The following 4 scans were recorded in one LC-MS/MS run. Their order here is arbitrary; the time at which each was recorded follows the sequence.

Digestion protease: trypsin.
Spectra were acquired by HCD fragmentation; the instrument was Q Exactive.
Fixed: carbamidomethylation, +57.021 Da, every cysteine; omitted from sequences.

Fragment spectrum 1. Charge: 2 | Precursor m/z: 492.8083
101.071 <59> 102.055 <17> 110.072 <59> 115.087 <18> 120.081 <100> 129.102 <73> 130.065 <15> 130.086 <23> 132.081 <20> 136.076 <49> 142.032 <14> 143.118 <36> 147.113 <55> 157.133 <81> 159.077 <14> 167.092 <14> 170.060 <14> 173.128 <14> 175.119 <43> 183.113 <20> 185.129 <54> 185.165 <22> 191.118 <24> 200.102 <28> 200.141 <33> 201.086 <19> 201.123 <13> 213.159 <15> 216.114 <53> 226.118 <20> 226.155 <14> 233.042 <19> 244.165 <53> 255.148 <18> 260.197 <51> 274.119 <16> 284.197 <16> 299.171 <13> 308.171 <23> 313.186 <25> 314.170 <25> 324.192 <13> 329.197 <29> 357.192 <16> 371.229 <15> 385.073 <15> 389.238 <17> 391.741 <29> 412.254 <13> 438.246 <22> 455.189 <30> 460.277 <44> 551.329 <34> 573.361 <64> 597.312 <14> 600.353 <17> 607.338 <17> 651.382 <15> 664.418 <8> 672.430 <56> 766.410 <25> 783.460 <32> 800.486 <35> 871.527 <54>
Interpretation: IAQVLAELK - firm, 99%
Assignments: y1+ +K = 147.113; y2+ +L = 260.197; y3+ +E = 389.238; y4+ +A = 460.277; y5+ +L = 573.361; y6+ +V = 672.430; y7+ +Q = 800.486; y8+ +A = 871.527; b2+ +IA = 185.129; b3+ +Q = 313.186; b4+ +V = 412.254; y1-H2O+ = 129.102; y1-NH3+ = 130.086; y3-H2O+ = 371.229; y7-NH3+ = 783.460; y7-H2O++ = 391.741; a2+ = 157.133; internal VLA = 284.197; internal AQV = 299.171; internal LAE = 314.170; Q immonium = 101.071; E immonium = 102.055
Elution time: 47.1 minutes

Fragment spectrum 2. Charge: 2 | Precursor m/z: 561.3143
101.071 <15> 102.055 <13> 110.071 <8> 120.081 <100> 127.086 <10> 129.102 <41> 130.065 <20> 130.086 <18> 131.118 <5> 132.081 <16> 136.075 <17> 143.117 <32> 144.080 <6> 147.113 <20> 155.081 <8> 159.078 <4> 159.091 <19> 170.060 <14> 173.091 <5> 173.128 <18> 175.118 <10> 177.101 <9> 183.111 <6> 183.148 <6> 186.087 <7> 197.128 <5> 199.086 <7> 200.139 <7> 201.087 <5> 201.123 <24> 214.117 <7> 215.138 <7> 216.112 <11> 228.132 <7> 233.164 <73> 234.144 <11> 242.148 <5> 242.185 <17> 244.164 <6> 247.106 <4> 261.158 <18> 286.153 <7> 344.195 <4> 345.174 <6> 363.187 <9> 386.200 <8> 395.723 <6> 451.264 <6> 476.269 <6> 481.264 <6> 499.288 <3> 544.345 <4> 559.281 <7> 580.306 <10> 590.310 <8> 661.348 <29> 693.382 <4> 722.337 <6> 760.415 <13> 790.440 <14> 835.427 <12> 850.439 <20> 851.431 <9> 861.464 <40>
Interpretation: FITVANIESK - firm, 99%
Assignments: y1+ +K = 147.113; y2+ +S = 234.144; y3+ +E = 363.187; y4+ +I = 476.269; y5+ +N = 590.310; y6+ +A = 661.348; y7+ +V = 760.415; y8+ +T = 861.464; b2+ +FI = 261.158; y1-H2O+ = 129.102; y1-NH3+ = 130.086; y3-H2O+ = 345.174; b3-H2O+ = 344.195; a2+ = 233.164; internal TV-CO = 173.128; internal TV-H2O = 183.111; internal AN = 186.087; internal IT-H2O = 197.128; internal NI-CO = 200.139; internal TV = 201.123; internal IT = 215.138; internal NI = 228.132; internal TVAN = 386.200; E immonium = 102.055; F immonium = 120.081
Elution time: 45.3 minutes

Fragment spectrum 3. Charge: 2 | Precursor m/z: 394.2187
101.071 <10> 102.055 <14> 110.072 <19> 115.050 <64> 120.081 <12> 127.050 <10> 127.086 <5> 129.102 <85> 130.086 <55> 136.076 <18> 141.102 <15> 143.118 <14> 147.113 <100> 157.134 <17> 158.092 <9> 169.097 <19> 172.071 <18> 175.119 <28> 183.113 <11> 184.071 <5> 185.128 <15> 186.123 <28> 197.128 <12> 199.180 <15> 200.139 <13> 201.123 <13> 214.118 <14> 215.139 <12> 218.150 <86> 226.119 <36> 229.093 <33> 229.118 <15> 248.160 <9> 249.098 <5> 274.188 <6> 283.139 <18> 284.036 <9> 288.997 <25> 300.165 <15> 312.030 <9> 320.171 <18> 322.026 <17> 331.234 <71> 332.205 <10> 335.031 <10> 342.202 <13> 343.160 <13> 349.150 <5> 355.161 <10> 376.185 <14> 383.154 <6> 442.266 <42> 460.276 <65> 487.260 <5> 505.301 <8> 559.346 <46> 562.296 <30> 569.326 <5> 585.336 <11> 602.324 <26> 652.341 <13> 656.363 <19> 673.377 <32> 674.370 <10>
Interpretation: GGNVELAK - firm, 99%
Assignments: y1+ +K = 147.113; y2+ +A = 218.150; y3+ +L = 331.234; y4+ +E = 460.276; y5+ +V = 559.346; b2+ +GG = 115.050; b3+ +N = 229.093; y1-H2O+ = 129.102; y1-NH3+ = 130.086; y2-H2O+ = 200.139; y2-NH3+ = 201.123; y4-H2O+ = 442.266; y6-NH3+ = 656.363; internal LA-CO = 157.134; internal GN = 172.071; internal LA = 185.128; internal NV-CO = 186.123; internal NV = 214.118; internal VE = 229.118; internal VEL = 342.202; internal NVE = 343.160; E immonium = 102.055
Elution time: 14.8 minutes

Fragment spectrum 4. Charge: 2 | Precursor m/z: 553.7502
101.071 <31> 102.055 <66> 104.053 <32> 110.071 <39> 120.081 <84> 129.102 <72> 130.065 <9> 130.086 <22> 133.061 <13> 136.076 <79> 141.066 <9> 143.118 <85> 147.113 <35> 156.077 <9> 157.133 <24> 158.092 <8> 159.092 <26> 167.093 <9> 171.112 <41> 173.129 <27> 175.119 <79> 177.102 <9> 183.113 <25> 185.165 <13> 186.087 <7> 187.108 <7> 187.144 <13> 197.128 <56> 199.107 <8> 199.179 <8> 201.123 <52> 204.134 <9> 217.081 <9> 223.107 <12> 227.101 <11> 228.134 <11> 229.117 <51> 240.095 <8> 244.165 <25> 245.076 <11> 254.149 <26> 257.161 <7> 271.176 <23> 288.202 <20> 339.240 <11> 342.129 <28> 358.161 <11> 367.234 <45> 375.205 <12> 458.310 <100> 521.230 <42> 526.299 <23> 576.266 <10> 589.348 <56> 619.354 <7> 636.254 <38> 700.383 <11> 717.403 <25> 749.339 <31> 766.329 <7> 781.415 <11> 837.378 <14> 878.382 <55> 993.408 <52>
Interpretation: IDELDCWR - firm, 99%
Assignments: y1+ +R = 175.119; y3+ +CW = 521.230; y4+ +D = 636.254; y5+ +L = 749.339; y6+ +E = 878.382; y7+ +D = 993.408; b2+ +ID = 229.117; b3+ +E = 358.161; y1-NH3+ = 158.092; a2+ = 201.123; E immonium = 102.055; W immonium = 159.092
Elution time: 46.1 minutes